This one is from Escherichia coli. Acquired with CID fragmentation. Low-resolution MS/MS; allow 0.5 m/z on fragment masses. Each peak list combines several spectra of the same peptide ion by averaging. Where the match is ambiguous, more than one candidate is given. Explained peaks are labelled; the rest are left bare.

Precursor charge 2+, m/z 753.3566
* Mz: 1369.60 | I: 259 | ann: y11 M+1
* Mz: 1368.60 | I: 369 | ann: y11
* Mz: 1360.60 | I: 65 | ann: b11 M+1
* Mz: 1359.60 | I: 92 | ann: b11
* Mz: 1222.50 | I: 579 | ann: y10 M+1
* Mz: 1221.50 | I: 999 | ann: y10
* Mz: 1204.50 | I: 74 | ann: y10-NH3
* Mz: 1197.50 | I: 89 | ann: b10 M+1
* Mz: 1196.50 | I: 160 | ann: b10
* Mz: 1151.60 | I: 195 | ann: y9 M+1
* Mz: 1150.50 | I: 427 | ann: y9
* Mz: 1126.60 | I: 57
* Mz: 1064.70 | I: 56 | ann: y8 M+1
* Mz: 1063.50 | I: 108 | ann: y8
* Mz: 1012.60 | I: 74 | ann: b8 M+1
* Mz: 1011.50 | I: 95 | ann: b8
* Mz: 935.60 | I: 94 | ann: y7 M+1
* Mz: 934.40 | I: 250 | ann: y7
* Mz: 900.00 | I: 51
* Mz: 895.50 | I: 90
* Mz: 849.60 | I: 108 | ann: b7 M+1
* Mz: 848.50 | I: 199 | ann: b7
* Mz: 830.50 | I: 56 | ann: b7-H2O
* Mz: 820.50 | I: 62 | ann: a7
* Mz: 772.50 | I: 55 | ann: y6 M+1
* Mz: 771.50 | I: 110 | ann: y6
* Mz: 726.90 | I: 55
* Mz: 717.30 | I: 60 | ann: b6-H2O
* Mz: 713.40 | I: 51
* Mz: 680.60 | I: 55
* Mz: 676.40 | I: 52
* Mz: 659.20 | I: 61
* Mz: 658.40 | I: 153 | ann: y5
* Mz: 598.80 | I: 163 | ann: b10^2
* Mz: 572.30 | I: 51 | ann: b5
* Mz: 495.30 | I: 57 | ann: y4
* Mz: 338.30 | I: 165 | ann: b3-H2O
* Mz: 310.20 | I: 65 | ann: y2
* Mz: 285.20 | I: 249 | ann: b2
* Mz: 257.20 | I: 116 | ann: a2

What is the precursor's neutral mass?
Multiplying (m/z − 1.00728) by 2 gives a neutral mass of 1504.699 Da.

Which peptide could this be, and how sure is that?
HFASEYIYNAYK
Probability: 0.99
Runners-up: n/a

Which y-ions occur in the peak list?
y2, y4, y5, y6, y7, y8, y9, y10 and y11.